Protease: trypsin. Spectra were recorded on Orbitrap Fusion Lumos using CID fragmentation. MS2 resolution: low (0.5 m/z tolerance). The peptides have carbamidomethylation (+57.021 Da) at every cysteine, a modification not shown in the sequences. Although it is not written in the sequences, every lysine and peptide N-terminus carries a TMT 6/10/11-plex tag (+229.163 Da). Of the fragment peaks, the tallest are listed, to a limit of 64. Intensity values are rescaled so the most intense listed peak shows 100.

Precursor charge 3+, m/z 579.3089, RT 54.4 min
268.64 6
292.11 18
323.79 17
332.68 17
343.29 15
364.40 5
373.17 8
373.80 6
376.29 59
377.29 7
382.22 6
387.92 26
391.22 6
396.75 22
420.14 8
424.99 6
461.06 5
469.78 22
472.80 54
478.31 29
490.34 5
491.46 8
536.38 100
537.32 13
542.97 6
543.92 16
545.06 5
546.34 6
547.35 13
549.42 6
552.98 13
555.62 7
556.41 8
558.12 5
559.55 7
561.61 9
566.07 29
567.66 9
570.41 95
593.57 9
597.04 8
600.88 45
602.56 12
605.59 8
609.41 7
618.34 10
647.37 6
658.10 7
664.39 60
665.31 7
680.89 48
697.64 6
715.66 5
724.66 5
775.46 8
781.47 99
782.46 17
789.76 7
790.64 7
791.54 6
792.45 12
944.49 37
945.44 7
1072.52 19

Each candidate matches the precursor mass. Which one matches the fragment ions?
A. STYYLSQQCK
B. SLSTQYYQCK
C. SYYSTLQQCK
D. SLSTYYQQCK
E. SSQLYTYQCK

D, namely SLSTYYQQCK.

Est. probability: 99%
Peak identities:
268.64 → y_2(2+)
332.68 → y_3(2+)
376.29 → y_1
377.29 → y_1 iso1
382.22 → b_5-H2O(2+)
391.22 → b_5(2+)
396.75 → y_4(2+)
472.80 → b_6(2+)
478.31 → y_5(2+)
536.38 → y_2
537.32 → y_2 iso1
600.88 → b_8(2+)
618.34 → b_4
647.37 → y_3-NH3
664.39 → y_3
665.31 → y_3 iso1
680.89 → b_9(2+)
775.46 → y_4-NH3
781.47 → b_5
782.46 → b_5 iso1
792.45 → y_4
944.49 → b_6
945.44 → b_6 iso1
1072.52 → b_7